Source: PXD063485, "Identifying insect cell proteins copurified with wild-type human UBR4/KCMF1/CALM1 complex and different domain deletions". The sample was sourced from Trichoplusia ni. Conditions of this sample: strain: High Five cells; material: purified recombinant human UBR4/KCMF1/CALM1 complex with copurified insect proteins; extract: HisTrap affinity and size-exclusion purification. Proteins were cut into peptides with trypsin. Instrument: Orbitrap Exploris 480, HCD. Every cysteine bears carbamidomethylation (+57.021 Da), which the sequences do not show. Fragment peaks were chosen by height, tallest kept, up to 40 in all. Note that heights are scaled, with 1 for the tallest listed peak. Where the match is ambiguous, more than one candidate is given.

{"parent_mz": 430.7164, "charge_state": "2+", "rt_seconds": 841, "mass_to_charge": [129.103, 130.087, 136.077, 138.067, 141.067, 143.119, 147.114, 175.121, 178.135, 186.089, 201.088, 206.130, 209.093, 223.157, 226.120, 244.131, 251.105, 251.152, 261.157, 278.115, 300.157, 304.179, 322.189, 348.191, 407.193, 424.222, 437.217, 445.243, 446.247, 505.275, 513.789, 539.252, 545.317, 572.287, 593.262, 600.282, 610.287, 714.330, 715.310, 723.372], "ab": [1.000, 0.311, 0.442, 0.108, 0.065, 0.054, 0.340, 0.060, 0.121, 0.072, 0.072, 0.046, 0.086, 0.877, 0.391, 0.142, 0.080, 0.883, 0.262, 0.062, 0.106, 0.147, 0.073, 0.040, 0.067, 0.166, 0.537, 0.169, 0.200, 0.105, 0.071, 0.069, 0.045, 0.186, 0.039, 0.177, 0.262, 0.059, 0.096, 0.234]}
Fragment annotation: 147.114 [y1]; 261.157 [y2]; 424.222 [y3]; 539.252 [y4]; 610.287 [y5]; 723.372 [y6]; 251.152 [b2]; 322.189 [b3]; 437.217 [b4]; 600.282 [b5]; 714.330 [b6]; 129.103 [y1-H2O]; 130.087 [y1-NH3]; 244.131 [y2-NH3]; 407.193 [y3-NH3]; 593.262 [y5-NH3]; 304.179 [b3-H2O]; 223.157 [a2]; 572.287 [a5]; 278.115 [internal-YN]; 300.157 [internal-LAD]; 136.077 [Y immonium]
Best candidate: HLADYNK
Reliability: 0.99
PTMs: none
Calculated monoisotopic mass: 859.4188 Da
Share of listed intensity explained: 77%
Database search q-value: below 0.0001
Measured neutral mass: 859.418 Da
Residues whose order the peaks leave open: none